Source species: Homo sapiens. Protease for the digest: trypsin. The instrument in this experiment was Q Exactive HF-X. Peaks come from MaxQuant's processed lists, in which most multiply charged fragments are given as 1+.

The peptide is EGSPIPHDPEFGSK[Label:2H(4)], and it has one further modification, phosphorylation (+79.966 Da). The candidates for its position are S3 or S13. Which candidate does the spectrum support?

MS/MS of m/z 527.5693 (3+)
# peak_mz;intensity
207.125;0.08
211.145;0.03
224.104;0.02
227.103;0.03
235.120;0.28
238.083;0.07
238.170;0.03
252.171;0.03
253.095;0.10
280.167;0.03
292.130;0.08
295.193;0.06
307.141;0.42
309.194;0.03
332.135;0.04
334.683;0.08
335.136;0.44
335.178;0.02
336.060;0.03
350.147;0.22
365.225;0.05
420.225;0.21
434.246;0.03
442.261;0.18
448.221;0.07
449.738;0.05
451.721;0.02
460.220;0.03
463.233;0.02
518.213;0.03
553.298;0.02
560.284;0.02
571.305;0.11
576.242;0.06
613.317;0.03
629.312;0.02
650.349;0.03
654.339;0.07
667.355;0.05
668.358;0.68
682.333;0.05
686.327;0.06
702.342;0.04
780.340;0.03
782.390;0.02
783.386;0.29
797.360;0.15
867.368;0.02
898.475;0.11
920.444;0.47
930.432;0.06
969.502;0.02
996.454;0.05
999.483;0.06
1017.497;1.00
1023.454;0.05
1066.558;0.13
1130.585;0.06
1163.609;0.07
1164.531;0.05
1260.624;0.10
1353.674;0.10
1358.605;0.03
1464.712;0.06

Fits S3, not S13: y6 at 668.358, y8 at 920.444 and y9 at 1017.497. The modification lies on S3, hence EGS[Phospho]PIPHDPEFGSK[Label:2H(4)].

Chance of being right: 99%
Marked peaks: internal PH-28 207.125 | internal PI 211.145 | internal PE 227.103 | internal PH 235.120 | y2 238.170 | internal HD 253.095 | internal FGS 292.130 | y3 295.193 | y6^2 334.683 | b3-18 336.060 | internal PHD 350.147 | y4 442.261 | y8-18^2 451.721 | internal IPHD 463.233 | y5-18 553.298 | internal PIPHD 560.284 | y5 571.305 | internal PHDPE 576.242 | y6-18 650.349 | y6 668.358 | y7 783.386 | y8 920.444 | y9-18 999.483 | y9 1017.497 | y10 1130.585 | y13-98 1353.674